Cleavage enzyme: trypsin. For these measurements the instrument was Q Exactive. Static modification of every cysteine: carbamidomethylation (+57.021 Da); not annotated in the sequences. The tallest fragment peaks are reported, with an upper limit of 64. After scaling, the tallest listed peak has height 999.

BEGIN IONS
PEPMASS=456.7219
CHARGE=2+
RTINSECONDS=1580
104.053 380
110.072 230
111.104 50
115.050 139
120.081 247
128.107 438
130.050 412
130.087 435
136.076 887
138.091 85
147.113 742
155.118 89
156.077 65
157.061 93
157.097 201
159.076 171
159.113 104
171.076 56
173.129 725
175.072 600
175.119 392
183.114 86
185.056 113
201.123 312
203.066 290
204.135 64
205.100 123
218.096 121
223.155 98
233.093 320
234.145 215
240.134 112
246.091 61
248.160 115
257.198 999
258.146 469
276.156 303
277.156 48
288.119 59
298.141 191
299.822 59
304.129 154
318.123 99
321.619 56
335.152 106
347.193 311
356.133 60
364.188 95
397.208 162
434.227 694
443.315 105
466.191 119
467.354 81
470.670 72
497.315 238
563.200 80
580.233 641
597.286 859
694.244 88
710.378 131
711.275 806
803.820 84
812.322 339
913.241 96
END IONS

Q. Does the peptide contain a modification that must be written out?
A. No modifications to list.

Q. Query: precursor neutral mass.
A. 911.429 Da [(m/z − 1.00728) × 2].

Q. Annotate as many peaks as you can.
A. y1-17 = 130.087; imm. Y = 136.076; y1 = 147.113; a2 = 175.072; b2-18 = 185.056; b2 = 203.066; y2-18 = 258.146; y2 = 276.156; int(SAE) = 288.119; b3-18 = 298.141; y3 = 347.193; int(SLY) = 364.188; y4 = 434.227; y5 = 597.286; y6 = 710.378

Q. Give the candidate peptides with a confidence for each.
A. DSLYSAEK
Reliability: confident, 99%